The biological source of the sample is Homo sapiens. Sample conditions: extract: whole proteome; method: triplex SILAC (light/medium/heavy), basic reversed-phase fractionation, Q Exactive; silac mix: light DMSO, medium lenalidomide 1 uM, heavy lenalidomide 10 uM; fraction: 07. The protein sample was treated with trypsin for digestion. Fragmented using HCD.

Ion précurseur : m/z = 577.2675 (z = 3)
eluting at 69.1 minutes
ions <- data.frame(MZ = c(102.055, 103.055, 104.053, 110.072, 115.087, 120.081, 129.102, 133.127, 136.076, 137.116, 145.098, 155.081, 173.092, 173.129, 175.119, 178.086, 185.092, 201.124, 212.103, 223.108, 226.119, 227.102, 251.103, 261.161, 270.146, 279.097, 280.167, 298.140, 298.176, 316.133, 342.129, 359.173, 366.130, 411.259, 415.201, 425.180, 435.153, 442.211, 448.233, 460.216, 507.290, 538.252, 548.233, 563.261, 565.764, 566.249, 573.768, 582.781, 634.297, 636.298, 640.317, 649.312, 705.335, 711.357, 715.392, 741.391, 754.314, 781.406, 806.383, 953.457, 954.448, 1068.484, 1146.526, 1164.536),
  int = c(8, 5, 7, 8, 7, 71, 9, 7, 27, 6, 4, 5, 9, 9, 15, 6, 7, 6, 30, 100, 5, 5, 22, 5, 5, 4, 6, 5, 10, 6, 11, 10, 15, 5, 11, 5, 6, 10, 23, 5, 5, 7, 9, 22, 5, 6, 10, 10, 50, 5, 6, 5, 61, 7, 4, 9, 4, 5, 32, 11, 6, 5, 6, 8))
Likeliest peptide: SYDSLPNFTAADC[+57.0215]LR, probability 0.99
Matched intensity: 74%
Cleavages seen: 10 of 14
Source protein: Protein FAM91A1 (FAM91A1, Q658Y4)
Order taken from the database: S1-Y2, S4-L5, P6-N7, C13-L14
Marked peaks:
175.12 → y1
448.23 → y3
563.26 → y4
634.30 → y5
705.34 → y6
806.38 → y7
953.46 → y8
1164.54 → y10
582.78 → y10²⁺
251.10 → b2
366.13 → b3
566.25 → b5
1146.53 → y10-H2O
573.77 → y10-H2O²⁺
435.15 → b4-H2O
548.23 → b5-H2O
223.11 → a2
538.25 → a5
145.10 → int. TA-CO
155.08 → int. TA-H2O
173.09 → int. TA
173.13 → int. SL-CO
201.12 → int. SL
212.10 → int. PN
279.10 → int. YD
280.17 → int. SLP-H2O
298.18 → int. SLP
359.17 → int. PNF
120.08 → imm(F)
136.08 → imm(Y)